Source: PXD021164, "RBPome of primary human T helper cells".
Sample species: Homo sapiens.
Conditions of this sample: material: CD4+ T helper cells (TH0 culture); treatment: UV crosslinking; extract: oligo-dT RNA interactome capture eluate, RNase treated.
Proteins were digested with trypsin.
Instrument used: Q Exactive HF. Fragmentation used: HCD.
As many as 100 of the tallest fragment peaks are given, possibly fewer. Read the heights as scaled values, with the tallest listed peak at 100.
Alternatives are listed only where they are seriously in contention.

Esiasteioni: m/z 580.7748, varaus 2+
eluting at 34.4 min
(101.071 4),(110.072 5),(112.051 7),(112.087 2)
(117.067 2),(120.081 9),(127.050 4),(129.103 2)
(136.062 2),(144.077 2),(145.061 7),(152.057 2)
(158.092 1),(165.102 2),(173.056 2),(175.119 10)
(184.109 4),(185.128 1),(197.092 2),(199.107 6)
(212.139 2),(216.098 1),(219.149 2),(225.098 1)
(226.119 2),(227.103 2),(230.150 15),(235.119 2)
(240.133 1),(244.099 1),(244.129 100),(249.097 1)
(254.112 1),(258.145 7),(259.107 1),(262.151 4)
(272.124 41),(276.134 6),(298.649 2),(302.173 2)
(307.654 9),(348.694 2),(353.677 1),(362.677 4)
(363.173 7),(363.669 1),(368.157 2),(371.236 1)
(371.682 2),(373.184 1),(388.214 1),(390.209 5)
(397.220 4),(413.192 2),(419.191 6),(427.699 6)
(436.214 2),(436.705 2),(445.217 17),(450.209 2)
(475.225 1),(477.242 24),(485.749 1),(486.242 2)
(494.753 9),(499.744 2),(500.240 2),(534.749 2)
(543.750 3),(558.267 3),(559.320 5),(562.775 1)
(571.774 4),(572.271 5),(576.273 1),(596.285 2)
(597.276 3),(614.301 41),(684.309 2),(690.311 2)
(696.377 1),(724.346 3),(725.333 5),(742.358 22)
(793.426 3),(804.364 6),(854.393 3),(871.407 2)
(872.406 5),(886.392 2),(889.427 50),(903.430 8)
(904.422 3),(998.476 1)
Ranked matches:
- (+57.02)-DVFQHSQSR (0.60)
- D(+57.02)VFQHSQSR (0.30)
The peaks do not settle the modification site.
Protein's organism: Homo sapiens
Labelled peaks under the best match: [(101.071, "imm. Q"), (110.072, "imm. H"), (112.087, "imm. R-NH3"), (120.081, "imm. F"), (145.061, "a(1)"), (158.092, "y(1)-NH3"), (173.056, "b(1)"), (175.119, "y(1)"), (216.098, "int. SQ"), (225.098, "int. HS"), (244.129, "a(2)"), (254.112, "b(2)-H2O"), (262.151, "y(2)"), (272.124, "b(2)"), (276.134, "int. FQ"), (298.649, "y(5)-H2O^2+"), (307.654, "y(5)^2+"), (362.677, "y(6)-H2O^2+"), (363.173, "y(6)-NH3^2+"), (371.682, "y(6)^2+"), (373.184, "y(3)-NH3"), (390.209, "y(3)"), (413.192, "int. FQH"), (419.191, "b(3)"), (436.214, "y(7)-H2O^2+"), (436.705, "y(7)-NH3^2+"), (445.217, "y(7)^2+"), (477.242, "y(4)"), (485.749, "y(8)-H2O^2+"), (486.242, "y(8)-NH3^2+"), (494.753, "y(8)^2+"), (571.774, "precursor-H2O^2+"), (572.271, "precursor-H2O^2+ M+1"), (596.285, "y(5)-H2O"), (597.276, "y(5)-NH3"), (614.301, "y(5)"), (684.309, "b(5)"), (724.346, "y(6)-H2O"), (725.333, "y(6)-NH3"), (742.358, "y(6)"), (872.406, "y(7)-NH3"), (889.427, "y(7)")]